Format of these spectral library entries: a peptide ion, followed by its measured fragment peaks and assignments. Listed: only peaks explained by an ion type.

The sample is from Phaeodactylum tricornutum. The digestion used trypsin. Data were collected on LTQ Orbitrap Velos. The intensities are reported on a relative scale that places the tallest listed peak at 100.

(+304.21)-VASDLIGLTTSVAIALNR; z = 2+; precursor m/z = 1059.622
404.277|100 [b1]; 677.375|72 [b4]; 1215.704|50 [y12]; 1441.873|43 [y14]; 1714.966|36 [y17];
175.119|35 [y1]; 790.456|32 [b5]; 376.284|24 [a1]; 1328.788|24 [y13]; 475.314|23 [b2];
1643.921|18 [y16]; 473.284|16 [y4]; 272.137|16 [y2-NH3]; 1045.602|15 [y10]; 960.566|14 [b7];
903.544|13 [b6]; 657.413|11 [y6]; 1073.647|10 [b8]; 1158.698|9 [y11]; 562.348|8 [b3];
1556.901|8 [y15]; 756.477|8 [y7]; 944.560|7 [y9]; 112.088|7 [R-NH3 immonium]; 843.517|7 [y8];
402.253|6 [y3]; 359.192|6 [int(TSVA)]; 456.250|5 [y4-NH3]; 289.160|4 [y2]
Est. probability: 0.99

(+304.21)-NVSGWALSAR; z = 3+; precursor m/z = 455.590
517.309|100 [y5]; 419.252|74 [b1]; 760.408|71 [y7]; 446.272|65 [y4]; 662.374|60 [b4];
159.091|59 [W immonium]; 518.320|50 [b2]; 333.187|33 [y3]; 847.440|32 [y8]; 703.387|22 [y6];
605.353|22 [b3]; 244.108|13 [int(GW)]; 919.486|11 [b6]; 343.684|11 [y6-NH3²⁺]; 352.199|10 [y6²⁺];
490.329|9 [a2]; 644.358|9 [b4-H2O]; 175.119|8 [y1]; 305.210|8 [cleaved tag]; 449.587|7 [p-H2O³⁺];
216.112|6 [int(GW-CO)]; 331.140|6 [int(SGW)]; 246.155|5 [y2]; 587.341|4 [b3-H2O]; 157.134|4 [int(AL-CO)];
829.424|3 [y8-H2O]; 499.300|3 [y5-H2O]; 500.281|3 [y5-NH3]; 315.142|2 [int(GWA)]; 259.158|2 [y5²⁺];
185.129|2 [int(AL)]; 187.109|2 [int(VS)]
Est. probability: 0.99

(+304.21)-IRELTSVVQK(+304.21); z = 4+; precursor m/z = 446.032
502.804|100 [b6²⁺]; 552.339|98 [b7²⁺]; 451.315|48 [y1]; 562.347|36 [y2-NH3]; 493.799|34 [b6-H2O²⁺];
579.373|34 [y2]; 543.333|29 [b7-H2O²⁺]; 601.873|21 [b8²⁺]; 1004.600|15 [b6]; 101.071|10 [Q immonium];
1103.672|10 [b7]; 290.190|9 [y2²⁺]; 459.288|8 [b5²⁺]; 561.362|7 [y2-H2O]; 986.591|5 [b6-H2O];
678.443|5 [y3]; 305.210|4 [cleaved tag]; 228.134|4 [int(VQ)]; 339.725|4 [y3²⁺]; 450.276|3 [b5-H2O²⁺];
281.677|3 [y2-NH3²⁺]; 352.224|2 [b3²⁺]; 1075.668|2 [a7]; 226.161|2 [y1²⁺]; 408.760|1 [b4²⁺];
418.293|1 [b1]; 331.210|1 [y3-NH3²⁺]
Est. probability: 0.99